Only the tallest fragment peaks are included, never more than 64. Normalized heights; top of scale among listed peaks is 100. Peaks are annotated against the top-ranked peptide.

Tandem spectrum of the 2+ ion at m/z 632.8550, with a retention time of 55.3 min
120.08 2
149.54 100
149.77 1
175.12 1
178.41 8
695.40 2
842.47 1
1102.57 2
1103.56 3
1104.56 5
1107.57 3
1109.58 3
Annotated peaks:
120.08	imm F
175.12	y1
695.40	b4
842.47	b5
Best match: [TMTpro]-TFAAFFTR
P(correct): 85%
Monoisotopic mass: 1263.6936 Da; Bond coverage: 3 of 7; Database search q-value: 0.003; Protein: Transketolase (TKT, P29401); Location: 388-395; Peptide ends: one end was not made by the enzyme

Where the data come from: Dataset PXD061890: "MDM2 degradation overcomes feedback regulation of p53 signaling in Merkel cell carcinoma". Material from Homo sapiens was analysed. Protease for the digest: trypsin. Recorded with HCD fragmentation (instrument: Orbitrap Fusion Lumos).